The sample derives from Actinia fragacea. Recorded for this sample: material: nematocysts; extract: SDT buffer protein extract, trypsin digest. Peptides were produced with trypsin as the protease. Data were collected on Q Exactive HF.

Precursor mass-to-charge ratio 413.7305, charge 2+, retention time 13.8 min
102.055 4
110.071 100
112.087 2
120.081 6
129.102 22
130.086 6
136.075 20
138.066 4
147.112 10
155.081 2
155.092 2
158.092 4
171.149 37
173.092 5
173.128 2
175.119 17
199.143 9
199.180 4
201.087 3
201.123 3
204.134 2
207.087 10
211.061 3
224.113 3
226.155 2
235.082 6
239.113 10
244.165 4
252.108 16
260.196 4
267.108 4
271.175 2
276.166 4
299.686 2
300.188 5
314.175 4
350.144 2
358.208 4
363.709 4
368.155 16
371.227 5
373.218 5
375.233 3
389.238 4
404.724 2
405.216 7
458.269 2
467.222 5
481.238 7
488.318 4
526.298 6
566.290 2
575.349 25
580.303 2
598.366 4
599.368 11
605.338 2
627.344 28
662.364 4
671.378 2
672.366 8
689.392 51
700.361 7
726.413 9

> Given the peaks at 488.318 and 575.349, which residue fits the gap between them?
Difference 87.031, in line with serine (S) (residue mass 87.032).

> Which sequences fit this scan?
HNSLSLR
Estimated probability: 0.99

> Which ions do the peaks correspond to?
110.071 [H immonium] | 689.392 [y6] | 575.349 [y5] | 175.119 [y1] | 252.108 [b2] | 672.366 [y6-17] | 405.216 [parent-17^2] | 235.082 [b2-17] | 488.318 [y4] | 358.208 [y3-17] | 158.092 [y1-17] | 201.123 [int SL] | 224.113 [a2] | 375.233 [y3] | 404.724 [parent-18^2] | 271.175 [y2-17] | 671.378 [y6-18] | 173.128 [int SL-28] | 112.087 [R-17 immonium]

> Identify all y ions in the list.
y1, y3, y4, y5 and y6.

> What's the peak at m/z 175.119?
The peak at m/z 175.119 is assigned to y1, which represents the last residue (R), charge 1+.